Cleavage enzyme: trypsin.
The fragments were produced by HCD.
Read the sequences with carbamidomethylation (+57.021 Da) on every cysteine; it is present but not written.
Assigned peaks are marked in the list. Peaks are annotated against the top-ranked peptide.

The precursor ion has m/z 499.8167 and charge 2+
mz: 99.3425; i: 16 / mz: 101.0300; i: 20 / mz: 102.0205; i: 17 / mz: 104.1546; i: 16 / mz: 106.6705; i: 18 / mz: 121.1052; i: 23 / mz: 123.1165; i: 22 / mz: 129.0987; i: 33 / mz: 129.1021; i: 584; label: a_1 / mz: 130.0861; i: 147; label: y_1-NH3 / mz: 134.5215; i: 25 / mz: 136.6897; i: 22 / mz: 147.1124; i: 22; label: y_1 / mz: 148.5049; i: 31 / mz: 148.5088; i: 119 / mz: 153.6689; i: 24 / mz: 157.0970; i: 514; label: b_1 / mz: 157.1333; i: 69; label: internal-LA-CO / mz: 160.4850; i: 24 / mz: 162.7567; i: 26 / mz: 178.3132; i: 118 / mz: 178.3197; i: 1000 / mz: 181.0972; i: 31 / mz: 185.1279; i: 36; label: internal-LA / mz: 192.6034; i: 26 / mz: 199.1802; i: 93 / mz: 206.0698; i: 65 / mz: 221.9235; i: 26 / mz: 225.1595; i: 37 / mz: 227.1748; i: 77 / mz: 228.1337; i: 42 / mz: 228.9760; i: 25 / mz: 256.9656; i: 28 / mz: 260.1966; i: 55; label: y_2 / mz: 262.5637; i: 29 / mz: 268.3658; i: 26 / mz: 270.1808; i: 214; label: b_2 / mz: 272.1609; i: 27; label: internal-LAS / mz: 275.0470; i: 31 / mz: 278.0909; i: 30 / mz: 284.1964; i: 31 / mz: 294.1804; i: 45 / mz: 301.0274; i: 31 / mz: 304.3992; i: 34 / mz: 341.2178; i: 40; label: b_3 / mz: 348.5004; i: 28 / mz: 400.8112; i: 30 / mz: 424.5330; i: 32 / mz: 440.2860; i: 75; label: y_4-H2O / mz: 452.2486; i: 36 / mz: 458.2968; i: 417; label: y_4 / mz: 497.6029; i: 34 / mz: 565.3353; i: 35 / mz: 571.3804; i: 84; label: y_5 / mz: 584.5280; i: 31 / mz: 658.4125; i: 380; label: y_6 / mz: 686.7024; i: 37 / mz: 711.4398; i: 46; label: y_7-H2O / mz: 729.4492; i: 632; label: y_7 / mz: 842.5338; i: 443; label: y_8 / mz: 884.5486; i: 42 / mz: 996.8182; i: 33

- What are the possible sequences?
  [Carbamyl]-ILASLPTIK
Probability correct: 85%

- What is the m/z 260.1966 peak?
  m/z 260.1966, ion y_2, the last 2 residues (IK), charge 1+.

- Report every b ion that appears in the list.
  b1, b2 and b3.

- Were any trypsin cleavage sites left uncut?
  Count: 0.

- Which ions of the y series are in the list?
  y1, y2, y4, y5, y6, y7 and y8.